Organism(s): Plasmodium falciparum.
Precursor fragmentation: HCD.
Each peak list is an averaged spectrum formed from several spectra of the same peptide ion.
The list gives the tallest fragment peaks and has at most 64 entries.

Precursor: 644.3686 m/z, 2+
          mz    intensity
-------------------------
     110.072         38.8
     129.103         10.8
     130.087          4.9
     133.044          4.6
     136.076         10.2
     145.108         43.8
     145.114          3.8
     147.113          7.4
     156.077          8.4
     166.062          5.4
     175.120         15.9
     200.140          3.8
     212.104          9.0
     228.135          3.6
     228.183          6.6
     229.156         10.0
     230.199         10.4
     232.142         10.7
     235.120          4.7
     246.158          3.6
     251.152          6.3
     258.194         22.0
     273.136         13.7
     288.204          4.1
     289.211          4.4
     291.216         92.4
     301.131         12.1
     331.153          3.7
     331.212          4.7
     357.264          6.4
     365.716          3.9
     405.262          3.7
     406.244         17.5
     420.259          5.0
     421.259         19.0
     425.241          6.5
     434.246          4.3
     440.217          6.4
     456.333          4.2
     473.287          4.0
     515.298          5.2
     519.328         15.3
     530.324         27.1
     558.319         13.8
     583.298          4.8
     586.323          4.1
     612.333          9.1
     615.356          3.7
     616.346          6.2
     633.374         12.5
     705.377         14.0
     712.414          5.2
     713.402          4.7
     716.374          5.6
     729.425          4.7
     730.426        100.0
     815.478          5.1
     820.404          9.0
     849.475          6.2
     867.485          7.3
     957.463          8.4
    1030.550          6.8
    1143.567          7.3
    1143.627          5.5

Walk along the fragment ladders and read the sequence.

With m/z 644.3686 and charge 2+, the precursor has a neutral mass of 1286.723 Da.

The y ions, taken from the C-terminus, build up from water plus a proton (19.018):
y1 291.216: +272.198 = K(+144.10)
y2 406.244: +115.028 = D
y3 519.328: +113.084 = L/I
y4 633.374: +114.046 = N
y5 730.426: +97.052 = P
y6 867.485: +137.059 = H
y7 1030.550: +163.065 = Y
Gap between the last y ion and the whole peptide (MH+): 257.18 = L/I with the terminal +144.10

Beginning at a proton (1.007), read the b ions from the N-terminus:
b1 258.194: +257.187 = L/I with the terminal +144.10
b2 421.259: +163.065 = Y
b3 558.319: +137.060 = H

The peptide matched here is (itraq4)-IYHPNIDK(itraq4); its mass is calculated as 1286.723 Da. These steps cannot tell L from I.

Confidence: very high, 99%
Assigned peaks: [(730.426, "y5"), (291.216, "y1"), (145.108, "tag ion"), (110.072, "immonium H"), (530.324, "a3"), (258.194, "b1"), (421.259, "b2"), (406.244, "y2"), (519.328, "y3"), (558.319, "b3"), (273.136, "YH-CO internal"), (633.374, "y4"), (301.131, "YH internal"), (230.199, "a1"), (136.076, "immonium Y"), (212.104, "PN internal"), (867.485, "y6"), (1030.550, "y7"), (425.241, "y6-H2O²⁺"), (440.217, "PNID internal"), (849.475, "y6-H2O"), (616.346, "y4-NH3"), (712.414, "y5-H2O"), (713.402, "y5-NH3"), (235.120, "HP internal"), (434.246, "y6²⁺"), (365.716, "y5²⁺"), (200.140, "NI-CO internal"), (615.356, "y4-H2O"), (228.135, "NI internal")]